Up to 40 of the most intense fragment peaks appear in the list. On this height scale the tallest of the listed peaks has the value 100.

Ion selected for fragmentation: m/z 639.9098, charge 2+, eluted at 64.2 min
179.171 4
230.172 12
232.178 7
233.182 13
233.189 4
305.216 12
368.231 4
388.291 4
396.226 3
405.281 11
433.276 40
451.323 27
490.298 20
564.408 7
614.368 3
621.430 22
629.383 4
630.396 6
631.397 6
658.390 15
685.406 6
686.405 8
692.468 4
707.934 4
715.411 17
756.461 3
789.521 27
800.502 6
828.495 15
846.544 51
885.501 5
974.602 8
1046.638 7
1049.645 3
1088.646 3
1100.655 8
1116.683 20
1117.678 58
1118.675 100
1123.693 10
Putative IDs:
1. [+304.2071]-QGPAGLK[+304.2071]: 99%
Modified residues: a TMTpro tag on the N-terminus and a TMTpro tag on K7; Precursor error: +7.6 ppm; Bond coverage: 6 of 6; Protein match: Leucine zipper putative tumor suppressor 3 (Lzts3, A2AHG0); Protein positions: 221-227; Species: Mus musculus; Observed mass: 1277.805 Da
Peak identities:
179.171 4 ?
230.172 12 ?
232.178 7 ?
233.182 13 ?
233.189 4 ?
305.216 12 intact tag
368.231 4 ?
388.291 4 ?
396.226 3 ?
405.281 11 a1
433.276 40 b1
451.323 27 y1
490.298 20 b2
564.408 7 y2
614.368 3 ?
621.430 22 y3
629.383 4 ?
630.396 6 a4
631.397 6 prec-NH3++
658.390 15 b4
685.406 6 ?
686.405 8 ?
692.468 4 y4
707.934 4 ?
715.411 17 b5
756.461 3 ?
789.521 27 y5
800.502 6 a6
828.495 15 b6
846.544 51 y6
885.501 5 ?
974.602 8 ?
1046.638 7 ?
1049.645 3 ?
1088.646 3 ?
1100.655 8 ?
1116.683 20 ?
1117.678 58 ?
1118.675 100 ?
1123.693 10 ?

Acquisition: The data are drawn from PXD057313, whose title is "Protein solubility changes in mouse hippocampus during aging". Organism(s): Mus musculus. The study examines how protein solubility changes in the mouse hippocampus during aging, profiling soluble and insoluble protein fractions. Samples from different ages and fractions were labelled with 18-plex TMT, pooled, and fractionated by basic pH reverse phase chromatography, so each run holds all conditions. The sample: run type: fraction series; material: hippocampus; fraction: 1. The protease here was trypsin. Spectra from Orbitrap Exploris 480, fragmentation method HCD.